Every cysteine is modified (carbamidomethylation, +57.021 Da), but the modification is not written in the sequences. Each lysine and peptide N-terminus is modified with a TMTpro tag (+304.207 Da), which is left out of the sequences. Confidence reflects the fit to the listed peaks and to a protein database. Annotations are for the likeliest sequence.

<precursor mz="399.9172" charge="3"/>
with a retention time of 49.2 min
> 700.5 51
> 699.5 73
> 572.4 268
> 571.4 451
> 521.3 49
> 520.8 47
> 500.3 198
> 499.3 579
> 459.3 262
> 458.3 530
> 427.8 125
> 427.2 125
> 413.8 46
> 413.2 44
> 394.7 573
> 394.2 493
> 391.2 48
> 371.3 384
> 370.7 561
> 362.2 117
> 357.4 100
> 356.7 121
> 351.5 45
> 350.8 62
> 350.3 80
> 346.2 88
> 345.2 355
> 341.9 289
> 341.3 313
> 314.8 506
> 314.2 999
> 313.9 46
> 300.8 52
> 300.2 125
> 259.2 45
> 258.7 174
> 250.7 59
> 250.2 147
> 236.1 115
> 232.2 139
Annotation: 314.2 = b3^2 | 499.3 = b2 | 370.7 = b4^2 | 458.3 = y4 | 394.2 = prec-18^3 | 571.4 = y5 | 345.2 = y3 | 500.3 = b2 isotope | 250.2 = b2^2 | 232.2 = y2 | 427.2 = b5^2 | 362.2 = b1 | 350.3 = y6^2 | 699.5 = y6
Candidates:
#1 GHQLIIGR (99%)
Mods: only the fixed ones | Elemental formula: C47[13C]7H93N15[15N]2O13 | Monoisotopic mass: 1196.7314 Da | Precursor error: -1.4 ppm | Matched intensity: 55% | Bond coverage: 6 of 7 | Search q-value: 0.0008 | Measured neutral mass: 1196.730 Da

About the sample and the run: The sample originates from Streptomyces formicae. Sample details: material: whole-cell biomass; medium: SFM agar; time: 5 days growth. Proteolytic enzyme: trypsin. The measurements used Orbitrap Eclipse as the mass spectrometer and CID for fragmentation. Expect fragment mass errors of up to 0.5 m/z.